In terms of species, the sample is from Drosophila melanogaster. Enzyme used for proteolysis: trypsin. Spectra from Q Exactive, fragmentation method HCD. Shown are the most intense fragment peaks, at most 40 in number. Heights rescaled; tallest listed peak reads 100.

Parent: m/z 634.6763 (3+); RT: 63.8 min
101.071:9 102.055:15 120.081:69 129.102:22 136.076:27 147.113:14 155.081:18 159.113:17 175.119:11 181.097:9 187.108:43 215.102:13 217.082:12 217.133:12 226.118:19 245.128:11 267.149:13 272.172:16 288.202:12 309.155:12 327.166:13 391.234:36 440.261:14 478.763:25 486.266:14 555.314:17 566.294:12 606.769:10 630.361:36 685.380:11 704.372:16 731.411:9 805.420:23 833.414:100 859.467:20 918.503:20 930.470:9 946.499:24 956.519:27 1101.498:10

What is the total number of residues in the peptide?
It has 18 residues.

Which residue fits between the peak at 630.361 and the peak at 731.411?
Delta = 101.050; match: threonine (T) (residue mass 101.048).

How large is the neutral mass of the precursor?
Multiplying (m/z − 1.00728) by 3 gives a neutral mass of 1901.007 Da.

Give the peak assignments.
147.113 = y1 +K, 391.234 = y3 +PF, 630.361 = y6 +PAA, 731.411 = y7 +T, 859.467 = y9 +GA, 956.519 = y10 +P, 478.763 = y10^2, 486.266 = b4, 704.372 = b6 +FA, 833.414 = b7 +E, 946.499 = b8 +L, 129.102 = y1-H2O, 805.420 = a7, 918.503 = a8, 155.081 = PG internal, 217.082 = TD internal, 217.133 = PF-CO internal, 226.118 = PGA internal, 245.128 = PF internal, 327.166 = PGAT internal, 102.055 = imm. E, 120.081 = imm. F

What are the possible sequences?
LRTDFAELPGATPAAPFK
Probability correct: 99%

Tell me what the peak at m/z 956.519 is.
m/z 956.519 is y10: the last 10 residues (PGATPAAPFK), charge 1+.

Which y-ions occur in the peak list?
y1, y3, y6, y7, y9 and y10.

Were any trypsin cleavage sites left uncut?
The count is 1, after R2.

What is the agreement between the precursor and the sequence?
Expected m/z 634.6755; deviation +1.2 ppm.